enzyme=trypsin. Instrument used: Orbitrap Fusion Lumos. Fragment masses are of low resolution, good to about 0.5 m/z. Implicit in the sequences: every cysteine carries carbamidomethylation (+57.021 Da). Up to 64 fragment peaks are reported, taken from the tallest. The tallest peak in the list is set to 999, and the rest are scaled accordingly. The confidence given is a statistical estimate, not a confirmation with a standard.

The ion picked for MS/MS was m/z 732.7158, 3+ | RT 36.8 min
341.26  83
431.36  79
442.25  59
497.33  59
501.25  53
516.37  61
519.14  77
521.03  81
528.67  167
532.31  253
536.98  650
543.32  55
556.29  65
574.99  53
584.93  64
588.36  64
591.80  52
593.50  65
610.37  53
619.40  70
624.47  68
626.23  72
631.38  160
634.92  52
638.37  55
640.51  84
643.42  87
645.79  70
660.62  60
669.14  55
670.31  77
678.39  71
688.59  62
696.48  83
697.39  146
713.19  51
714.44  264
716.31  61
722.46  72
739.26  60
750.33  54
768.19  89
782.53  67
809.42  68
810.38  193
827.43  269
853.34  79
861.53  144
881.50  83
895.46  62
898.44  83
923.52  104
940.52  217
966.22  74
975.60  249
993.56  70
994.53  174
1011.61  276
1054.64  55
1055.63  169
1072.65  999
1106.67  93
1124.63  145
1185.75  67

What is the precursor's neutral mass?
Result 2195.126 Da; calc: (m/z − 1.00728) × 3.

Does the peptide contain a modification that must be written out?
No modification to report.

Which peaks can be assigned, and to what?
y4 at 431.36, y5 at 532.31, y6 at 631.38, y8 at 861.53, y9 at 975.60, y10 at 1072.65, y10²⁺ at 536.98, y11 at 1185.75, y11²⁺ at 593.50, b7 at 643.42, b9 at 827.43, b10 at 940.52, b11 at 1011.61, b12 at 1124.63, y10-H2O at 1054.64, y10-NH3 at 1055.63, b8-NH3 at 697.39, b9-H2O at 809.42, b9-NH3 at 810.38, b10-NH3 at 923.52, b11-H2O at 993.56, b11-NH3 at 994.53, b12-H2O at 1106.67, b8 or y7-H2O at 714.44

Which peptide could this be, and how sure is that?
GGGPMNEALLALPNETVTGQVK
Match confidence: 0.99